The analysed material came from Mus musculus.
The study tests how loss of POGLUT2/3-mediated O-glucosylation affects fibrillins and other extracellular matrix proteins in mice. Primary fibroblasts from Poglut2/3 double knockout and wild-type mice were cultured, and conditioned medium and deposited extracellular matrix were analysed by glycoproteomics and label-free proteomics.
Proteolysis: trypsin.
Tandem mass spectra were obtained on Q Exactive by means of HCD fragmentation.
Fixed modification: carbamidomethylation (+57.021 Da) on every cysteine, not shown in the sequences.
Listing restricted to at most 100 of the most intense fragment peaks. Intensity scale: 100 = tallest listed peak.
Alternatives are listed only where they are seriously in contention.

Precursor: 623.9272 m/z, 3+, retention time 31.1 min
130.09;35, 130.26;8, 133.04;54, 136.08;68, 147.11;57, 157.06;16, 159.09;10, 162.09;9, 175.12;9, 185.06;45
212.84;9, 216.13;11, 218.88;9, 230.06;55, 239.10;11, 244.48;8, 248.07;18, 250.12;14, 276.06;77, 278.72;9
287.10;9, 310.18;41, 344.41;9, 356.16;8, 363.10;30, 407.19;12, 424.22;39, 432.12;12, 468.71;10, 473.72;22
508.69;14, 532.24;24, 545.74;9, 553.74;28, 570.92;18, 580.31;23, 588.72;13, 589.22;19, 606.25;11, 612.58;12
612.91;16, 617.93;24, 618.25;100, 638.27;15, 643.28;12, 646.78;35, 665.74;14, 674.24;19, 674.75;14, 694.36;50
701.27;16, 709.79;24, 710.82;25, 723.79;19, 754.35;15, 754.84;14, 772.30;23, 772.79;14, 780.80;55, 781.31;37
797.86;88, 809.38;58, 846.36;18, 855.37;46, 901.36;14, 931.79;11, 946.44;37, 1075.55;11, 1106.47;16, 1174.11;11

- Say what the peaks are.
  y1	147.11
y2	310.18
y3	424.22
y5	580.31
y6	694.36
y7	809.38
y8	946.44
y8^2	473.72
y9	1106.47
y9^2	553.74
y10^2	646.78
y11^2	710.82
y12^2	754.35
y13^2	797.86
y13^3	532.24
y14^2	855.37
b2	276.06
b3	363.10
b9^2	588.72
b11^2	674.24
b12^2	723.79
b13^2	780.80
y1-17	130.09
y3-17	407.19
y10-17^2	638.27
y14-18^2	846.36
b4-18	432.12
b11-17^2	665.74
b13-17^2	772.30
a1	133.04
a2	248.07
prec-18^3	617.93
prec-17^3	618.25
int. SK	216.13
int. DNG	287.10
Y immonium	136.08
W immonium	159.09

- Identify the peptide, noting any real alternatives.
  CDSSKWCHDNGVNYK (99%)